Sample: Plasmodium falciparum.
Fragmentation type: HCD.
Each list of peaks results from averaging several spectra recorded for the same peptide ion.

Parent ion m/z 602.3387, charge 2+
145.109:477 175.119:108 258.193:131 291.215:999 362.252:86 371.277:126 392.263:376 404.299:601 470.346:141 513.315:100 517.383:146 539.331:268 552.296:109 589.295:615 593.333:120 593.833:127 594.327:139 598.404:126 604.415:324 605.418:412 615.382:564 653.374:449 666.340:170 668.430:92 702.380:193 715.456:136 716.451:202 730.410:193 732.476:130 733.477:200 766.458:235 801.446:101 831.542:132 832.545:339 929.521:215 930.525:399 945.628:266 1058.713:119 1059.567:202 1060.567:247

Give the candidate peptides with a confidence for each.
(itraq4)-ESIDLVLDR (99%)

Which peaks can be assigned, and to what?
175.119: y1
615.382: y5
730.410: y6
930.525: y8
589.295: b4
702.380: b5
801.446: b6
593.333: precursor-H2O 2+
145.109: cleaved tag
593.833: precursor-H2O 2+ isotope
594.327: precursor-H2O 2+ 2nd isotope

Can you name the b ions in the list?
b4, b5 and b6.

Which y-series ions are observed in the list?
y1, y5, y6 and y8.

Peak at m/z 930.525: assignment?
m/z 930.525 = y8; the last 8 residues (SIDLVLDR), charge 1+.